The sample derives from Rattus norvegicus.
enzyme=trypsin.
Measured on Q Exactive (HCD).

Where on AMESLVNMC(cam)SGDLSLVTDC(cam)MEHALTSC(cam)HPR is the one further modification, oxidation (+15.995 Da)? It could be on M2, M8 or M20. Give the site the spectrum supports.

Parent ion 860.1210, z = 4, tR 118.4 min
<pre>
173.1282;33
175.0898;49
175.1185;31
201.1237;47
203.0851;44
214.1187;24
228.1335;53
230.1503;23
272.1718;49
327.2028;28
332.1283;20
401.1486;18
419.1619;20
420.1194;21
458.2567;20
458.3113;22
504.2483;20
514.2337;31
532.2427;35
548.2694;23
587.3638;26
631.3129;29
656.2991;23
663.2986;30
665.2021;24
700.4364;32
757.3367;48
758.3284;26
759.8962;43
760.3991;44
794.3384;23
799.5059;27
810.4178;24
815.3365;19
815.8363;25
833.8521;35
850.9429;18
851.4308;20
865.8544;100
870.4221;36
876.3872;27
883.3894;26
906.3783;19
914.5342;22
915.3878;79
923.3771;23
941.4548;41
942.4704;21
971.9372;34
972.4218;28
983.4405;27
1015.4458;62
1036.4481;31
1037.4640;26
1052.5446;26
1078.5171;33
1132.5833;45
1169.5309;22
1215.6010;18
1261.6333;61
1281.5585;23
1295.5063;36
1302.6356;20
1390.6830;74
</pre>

The fragment evidence, y14 2+ at 865.8544, y15 2+ at 915.3878 and y17 2+ at 1015.4458, agrees with M20 but not with M8. The assignment to M20 agrees with y14 2+ at 865.8544, y15 2+ at 915.3878 and y17 2+ at 1015.4458, while the assignment to M2 does not. The modification is assigned to M20: AMESLVNMC(cam)SGDLSLVTDC(cam)M(ox)EHALTSC(cam)HPR.

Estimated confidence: 0.99
Assigned peaks:
SL-CO internal 173.1282
a2 175.0898
y1 175.1185
SL internal 201.1237
b2 203.0851
VN internal 214.1187
y2 272.1718
LVN internal 327.2028
b3 332.1283
b4-H2O 401.1486
b4 419.1619
C(cam)SGD internal 420.1194
a5 504.2483
b5-H2O 514.2337
b5 532.2427
b6 631.3129
y5 656.2991
y6 757.3367
y13 2+ 815.3365
y13 2+ M+1 815.8363
y14-CH4SO 2+ 833.8521
y14 2+ 865.8544
y7 870.4221
b8 876.3872
y15-CH4SO 2+ 883.3894
y15-H2O 2+ 906.3783
y15 2+ 915.3878
y8 941.4548
y16 2+ 971.9372
y17 2+ 1015.4458
y9 1078.5171
y22 2+ 1281.5585
b12 1295.5063